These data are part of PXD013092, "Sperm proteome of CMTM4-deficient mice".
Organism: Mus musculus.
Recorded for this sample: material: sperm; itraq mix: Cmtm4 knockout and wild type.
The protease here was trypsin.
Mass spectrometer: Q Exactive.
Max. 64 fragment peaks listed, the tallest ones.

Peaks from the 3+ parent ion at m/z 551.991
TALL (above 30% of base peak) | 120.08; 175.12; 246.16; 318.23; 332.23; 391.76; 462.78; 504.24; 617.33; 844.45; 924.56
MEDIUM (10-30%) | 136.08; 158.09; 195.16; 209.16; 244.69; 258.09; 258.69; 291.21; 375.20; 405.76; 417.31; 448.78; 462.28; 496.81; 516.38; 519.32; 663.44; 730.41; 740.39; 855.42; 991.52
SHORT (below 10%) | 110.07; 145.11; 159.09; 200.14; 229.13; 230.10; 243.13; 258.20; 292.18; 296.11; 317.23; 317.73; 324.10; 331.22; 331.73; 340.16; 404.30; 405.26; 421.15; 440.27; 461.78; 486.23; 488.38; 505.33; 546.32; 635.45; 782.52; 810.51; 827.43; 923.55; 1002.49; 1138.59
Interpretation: [iTRAQ4plex]-K[iTRAQ4plex]VFFNILEEAR, 0.99
Chemical formula: C72[13C]6H124N18[15N]2O19
Explained intensity: 66%
Cleavages seen: 10 of 10
Protein: Mitochondrial chaperone BCS1 (Bcs1l, Q9CZP5)
Location: 145-155
Observed mass: 1652.951 Da
Order not shown by the fragments: none
Annotation: 120.08 [immonium F] | 145.11 [cleaved tag] | 158.09 [y1-NH3] | 175.12 [y1] | 209.16 [b1(2+)] | 229.13 [y2-NH3] | 243.13 [int LE] | 246.16 [y2] | 258.69 [b2(2+)] | 332.23 [b3(2+)] | 375.20 [y3] | 405.76 [b4(2+)] | 417.31 [b1] | 462.78 [b5(2+)] | 486.23 [y4-H2O] | 488.38 [a2] | 504.24 [y4] | 516.38 [b2] | 519.32 [b6(2+)] | 546.32 [precursor-NH3(3+)] | 617.33 [y5] | 635.45 [a3] | 663.44 [b3] | 730.41 [y6] | 782.52 [a4] | 810.51 [b4] | 827.43 [y7-NH3] | 844.45 [y7] | 924.56 [b5] | 991.52 [y8] | 1138.59 [y9]